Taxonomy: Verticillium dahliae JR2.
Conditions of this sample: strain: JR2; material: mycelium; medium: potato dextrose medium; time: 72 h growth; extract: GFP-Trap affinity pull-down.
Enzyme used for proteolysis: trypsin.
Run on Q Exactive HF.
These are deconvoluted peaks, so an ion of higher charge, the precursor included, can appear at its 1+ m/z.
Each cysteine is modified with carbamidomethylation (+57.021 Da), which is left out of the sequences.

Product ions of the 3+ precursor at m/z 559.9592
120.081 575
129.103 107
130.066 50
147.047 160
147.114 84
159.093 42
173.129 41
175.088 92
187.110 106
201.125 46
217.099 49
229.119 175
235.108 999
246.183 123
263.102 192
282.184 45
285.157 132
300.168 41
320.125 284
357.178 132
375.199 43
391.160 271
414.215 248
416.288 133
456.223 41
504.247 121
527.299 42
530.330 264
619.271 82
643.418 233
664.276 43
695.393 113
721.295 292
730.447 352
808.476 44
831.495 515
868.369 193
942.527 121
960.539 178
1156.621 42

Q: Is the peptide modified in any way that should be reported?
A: Negative.

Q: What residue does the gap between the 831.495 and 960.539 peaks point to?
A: The gap is 129.044, which matches glutamate (E), residue mass 129.043.

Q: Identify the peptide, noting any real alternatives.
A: {"DFGAIDVETSINGLVK": 0.99}

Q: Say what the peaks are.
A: 147.114 y1, 246.183 y2, 416.288 y4, 530.330 y5, 643.418 y6, 730.447 y7, 831.495 y8, 960.539 y9, 263.102 b2, 320.125 b3, 391.160 b4, 504.247 b5, 619.271 b6, 129.103 y1-18, 942.527 y9-18, 1156.621 y11-18, 235.108 a2, 173.129 internal-SI-28, 201.125 internal-SI, 229.119 internal-ID, 285.157 internal-ING, 357.178 internal-GAID, 120.081 imm(F)